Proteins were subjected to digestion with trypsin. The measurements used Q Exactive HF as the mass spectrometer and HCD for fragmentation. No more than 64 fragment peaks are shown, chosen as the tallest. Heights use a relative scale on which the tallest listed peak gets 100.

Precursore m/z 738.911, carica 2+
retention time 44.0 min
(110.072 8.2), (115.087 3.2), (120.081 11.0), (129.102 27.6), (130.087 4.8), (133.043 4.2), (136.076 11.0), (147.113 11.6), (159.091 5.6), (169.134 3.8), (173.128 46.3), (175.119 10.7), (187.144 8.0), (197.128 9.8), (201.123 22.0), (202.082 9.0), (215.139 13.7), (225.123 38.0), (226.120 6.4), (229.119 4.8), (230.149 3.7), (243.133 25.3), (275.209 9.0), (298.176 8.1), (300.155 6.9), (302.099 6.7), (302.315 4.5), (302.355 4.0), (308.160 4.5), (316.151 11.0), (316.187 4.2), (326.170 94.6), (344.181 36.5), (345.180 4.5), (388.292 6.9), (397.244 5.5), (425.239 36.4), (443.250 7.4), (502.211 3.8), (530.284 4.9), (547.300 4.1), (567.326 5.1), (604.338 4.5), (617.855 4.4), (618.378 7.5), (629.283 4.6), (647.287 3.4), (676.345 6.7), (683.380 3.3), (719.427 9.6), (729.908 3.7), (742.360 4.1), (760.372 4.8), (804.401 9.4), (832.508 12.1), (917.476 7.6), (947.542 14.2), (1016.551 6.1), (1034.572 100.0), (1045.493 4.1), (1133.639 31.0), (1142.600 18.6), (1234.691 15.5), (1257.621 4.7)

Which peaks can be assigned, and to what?
  147.113 y1
  275.209 y2
  388.292 y3
  618.378 y5
  719.427 y6
  832.508 y7
  947.542 y8
  1034.572 y9
  1133.639 y10
  567.326 y10 2+
  1234.691 y11
  617.855 y11 2+
  243.133 b2
  344.181 b3
  443.250 b4
  530.284 b5
  129.102 y1-H2O
  130.087 y1-NH3
  1016.551 y9-H2O
  225.123 b2-H2O
  326.170 b3-H2O
  425.239 b4-H2O
  215.139 a2
  316.187 a3
  729.908 parent-H2O 2+
  229.119 int. DL

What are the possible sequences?
[Acetyl]-SLTVSDLTTELKK, 0.99
Apparently also in the isolation window: SLDADILTKDPQLQEAMVAR (3+), giving y1 175.119, b2 201.123, b3 316.151, b5 502.211, y5 547.300, y6 676.345, y7 804.401, y10 1142.600, y11 1257.621